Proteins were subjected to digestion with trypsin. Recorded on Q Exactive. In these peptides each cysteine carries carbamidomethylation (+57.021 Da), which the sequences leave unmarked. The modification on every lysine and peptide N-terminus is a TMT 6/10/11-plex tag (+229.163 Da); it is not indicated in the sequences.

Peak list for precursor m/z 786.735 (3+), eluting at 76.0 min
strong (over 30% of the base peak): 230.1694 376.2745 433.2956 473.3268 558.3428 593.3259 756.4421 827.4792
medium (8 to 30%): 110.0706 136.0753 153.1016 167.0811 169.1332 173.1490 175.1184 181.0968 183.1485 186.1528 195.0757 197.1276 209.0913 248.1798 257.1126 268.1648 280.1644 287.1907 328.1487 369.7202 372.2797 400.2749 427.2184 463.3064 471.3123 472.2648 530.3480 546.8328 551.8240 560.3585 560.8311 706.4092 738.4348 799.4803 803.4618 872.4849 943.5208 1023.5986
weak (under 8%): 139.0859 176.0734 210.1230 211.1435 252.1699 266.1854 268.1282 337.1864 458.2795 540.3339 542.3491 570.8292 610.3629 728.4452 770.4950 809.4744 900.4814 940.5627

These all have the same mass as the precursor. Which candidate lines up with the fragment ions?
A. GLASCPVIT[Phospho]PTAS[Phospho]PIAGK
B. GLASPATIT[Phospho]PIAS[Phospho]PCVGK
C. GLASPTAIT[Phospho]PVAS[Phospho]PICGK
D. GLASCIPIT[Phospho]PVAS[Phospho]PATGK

Candidate C: GLASPTAIT[Phospho]PVAS[Phospho]PICGK. b and y ions matched in the spectrum: 6 for A, 8 for B, 12 for C and 6 for D.

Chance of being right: 0.99
Marked peaks:
169.1332,int. PV-CO
183.1485,int. PI-CO
197.1276,int. PV
211.1435,int. PI
230.1694,tag ion
268.1648,int. PVA
287.1907,b1+
372.2797,a2+
376.2745,y1+
400.2749,b2+
433.2956,y2+
471.3123,b3+
472.2648,y7-H3PO4++
530.3480,a4+
540.3339,b4-H2O+
558.3428,b4+
593.3259,y3+
706.4092,y4+
728.4452,a6+
738.4348,b6-H2O+
756.4421,b6+
799.4803,a7+
803.4618,y5+
809.4744,b7-H2O+
827.4792,b7+
872.4849,y6-H3PO4+
940.5627,b8+
943.5208,y7-H3PO4+
1023.5986,b9-H3PO4+